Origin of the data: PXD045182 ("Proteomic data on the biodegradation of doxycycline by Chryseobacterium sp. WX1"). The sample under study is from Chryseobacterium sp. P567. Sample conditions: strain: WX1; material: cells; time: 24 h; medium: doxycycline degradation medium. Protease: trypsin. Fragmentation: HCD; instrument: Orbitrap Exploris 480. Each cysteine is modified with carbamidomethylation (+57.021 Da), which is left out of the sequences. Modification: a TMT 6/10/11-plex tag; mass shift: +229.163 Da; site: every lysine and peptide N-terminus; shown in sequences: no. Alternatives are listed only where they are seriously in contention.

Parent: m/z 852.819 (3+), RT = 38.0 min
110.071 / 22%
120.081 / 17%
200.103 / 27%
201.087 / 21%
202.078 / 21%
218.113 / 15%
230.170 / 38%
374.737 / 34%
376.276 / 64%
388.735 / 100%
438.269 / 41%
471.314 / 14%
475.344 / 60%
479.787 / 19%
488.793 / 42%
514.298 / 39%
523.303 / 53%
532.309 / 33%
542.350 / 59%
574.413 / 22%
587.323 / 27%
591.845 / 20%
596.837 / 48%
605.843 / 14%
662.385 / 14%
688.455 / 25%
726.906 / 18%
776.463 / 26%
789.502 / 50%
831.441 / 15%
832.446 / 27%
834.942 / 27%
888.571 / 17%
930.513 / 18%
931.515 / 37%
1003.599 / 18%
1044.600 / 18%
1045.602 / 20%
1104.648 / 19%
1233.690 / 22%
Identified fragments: 376.28 y1 +K; 475.34 y2 +V; 574.41 y3 +V; 688.46 y4 +N; 789.50 y5 +T; 888.57 y6 +V; 1003.60 y7 +D; 1104.65 y8 +T; 1233.69 y9 +E; 471.31 b2 +QI; 542.35 b3 +A; 776.46 b5 +PH; 388.74 b5(2+); 438.27 b6(2+) +V; 488.79 b7(2+) +T; 532.31 b8(2+) +S; 605.84 b9(2+) +F; 662.39 b10(2+) +I; 726.91 b11(2+) +E; 834.94 b13(2+) +TD; 479.79 b7-18(2+); 1045.60 b8-18; 523.30 b8-18(2+); 596.84 b9-18(2+); 110.07 H immonium; 120.08 F immonium; 230.17 cleaved tag
Top candidate: QIAPHVTSFIETDVTNVVK
Est. probability: 0.98
Chemical formula: C110[13C]8H192N26[15N]2O34 | Explained intensity: 74% | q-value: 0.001 | Neutral mass: 2555.435 Da